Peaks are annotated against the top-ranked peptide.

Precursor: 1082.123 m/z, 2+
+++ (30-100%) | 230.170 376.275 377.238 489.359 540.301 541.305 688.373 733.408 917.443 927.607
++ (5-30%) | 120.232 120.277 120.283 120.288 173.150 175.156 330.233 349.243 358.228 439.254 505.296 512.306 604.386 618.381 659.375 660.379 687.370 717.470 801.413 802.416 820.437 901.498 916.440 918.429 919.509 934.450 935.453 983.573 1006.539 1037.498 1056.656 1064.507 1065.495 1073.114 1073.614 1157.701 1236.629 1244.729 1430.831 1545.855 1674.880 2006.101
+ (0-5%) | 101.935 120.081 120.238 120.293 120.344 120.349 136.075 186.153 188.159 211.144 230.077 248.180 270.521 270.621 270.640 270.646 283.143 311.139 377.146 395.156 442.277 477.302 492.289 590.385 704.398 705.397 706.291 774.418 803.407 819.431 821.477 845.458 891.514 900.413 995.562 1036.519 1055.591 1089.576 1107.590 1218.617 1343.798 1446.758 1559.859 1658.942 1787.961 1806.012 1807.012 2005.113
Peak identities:
376.275 y(1)
489.359 y(2)
604.386 y(3)
717.470 y(4)
927.607 y(6)
1056.656 y(7)
1157.701 y(8)
1244.729 y(9)
1343.798 y(10)
1430.831 y(11)
1545.855 y(12)
1658.942 y(13)
1806.012 y(14)
358.228 b(1)
505.296 b(2)
618.381 b(3)
733.408 b(4)
820.437 b(5)
919.509 b(6)
1006.539 b(7)
1107.590 b(8)
1236.629 b(9)
1446.758 b(11)
1559.859 b(12)
1674.880 b(13)
1787.961 b(14)
803.407 b(5)-NH3
901.498 b(6)-H2O
1089.576 b(8)-H2O
1218.617 b(9)-H2O
330.233 a(1)
477.302 a(2)
590.385 a(3)
891.514 a(6)
1073.114 precursor-H2O++
1073.614 precursor-NH3++
211.144 internal-PL
439.254 internal-PLLD
120.081 immonium F
230.170 whole tag
1807.012 y(14) isotope
Leading candidate: (+229.16)-QFLDSVSTEPLLDIK(+229.16) (99%)
Chemical formula: C93[13C]8H165N19[15N]2O30 | Theoretical neutral mass: 2162.2240 Da | Cleavages seen: 13 of 14 | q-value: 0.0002 | Protein: HlyD family efflux transporter periplasmic adaptor subunit (DQK91_13225, A0A6P1ZES9) | Organism: Oceanidesulfovibrio marinus

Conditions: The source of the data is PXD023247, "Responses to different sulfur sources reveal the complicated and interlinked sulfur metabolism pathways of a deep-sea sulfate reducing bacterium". The sample under study is from Oceanidesulfovibrio marinus. Conditions of this sample: run type: fraction series; strain: CS1; material: cells. Enzyme: trypsin. Mass spectrometer Q Exactive Plus, fragmentation HCD.